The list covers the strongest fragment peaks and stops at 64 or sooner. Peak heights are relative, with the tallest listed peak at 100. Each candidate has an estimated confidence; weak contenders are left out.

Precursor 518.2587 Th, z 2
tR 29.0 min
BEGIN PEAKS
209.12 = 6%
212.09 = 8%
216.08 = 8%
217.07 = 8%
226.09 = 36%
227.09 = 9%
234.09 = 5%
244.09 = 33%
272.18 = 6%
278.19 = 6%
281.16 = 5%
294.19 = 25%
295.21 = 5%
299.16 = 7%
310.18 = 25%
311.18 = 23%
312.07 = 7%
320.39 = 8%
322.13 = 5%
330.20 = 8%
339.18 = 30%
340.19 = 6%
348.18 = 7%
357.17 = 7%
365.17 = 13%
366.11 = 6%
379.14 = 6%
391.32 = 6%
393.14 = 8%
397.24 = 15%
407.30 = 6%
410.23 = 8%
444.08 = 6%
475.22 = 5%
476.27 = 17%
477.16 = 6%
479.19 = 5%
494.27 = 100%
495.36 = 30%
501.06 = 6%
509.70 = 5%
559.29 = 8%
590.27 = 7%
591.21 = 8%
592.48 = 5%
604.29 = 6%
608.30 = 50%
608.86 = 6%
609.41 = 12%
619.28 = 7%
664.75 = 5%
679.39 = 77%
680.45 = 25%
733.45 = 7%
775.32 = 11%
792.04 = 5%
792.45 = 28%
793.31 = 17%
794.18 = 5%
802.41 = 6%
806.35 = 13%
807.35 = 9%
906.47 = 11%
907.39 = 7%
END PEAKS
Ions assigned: 216.08 a2, 226.09 b2-H2O, 244.09 b2, 310.18 y2, 339.18 b3-H2O, 357.17 b3, 379.14 y3-H2O, 397.24 y3, 410.23 b4-H2O, 476.27 y4-H2O, 494.27 y4, 495.36 y4 13C, 590.27 y5-H2O, 608.30 y5, 679.39 y6, 680.45 y6 13C, 775.32 y7-NH3, 792.45 y7, 793.31 y7 13C, 906.47 y8, 907.39 y8 13C
Best match: ENLANPSYK [99%]
Formula: C45H70N12O16
Monoisotopic mass: 1034.5033 Da
Share of listed intensity explained: 63%
Bonds covered: 7 of 8
Termini: one end was not made by the enzyme
Order not shown by the fragments: Y8-K9

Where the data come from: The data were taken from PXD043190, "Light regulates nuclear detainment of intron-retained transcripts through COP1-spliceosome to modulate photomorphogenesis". Species sampled: Arabidopsis thaliana. Sample conditions: genotype: DCS5 overexpression (YFP tag); treatment: immunoprecipitation bait DCS5 (YFP tag). The protease used was trypsin. MS/MS on Orbitrap Fusion, fragmentation by HCD. The fragment scans are low resolution (about ±0.5 m/z).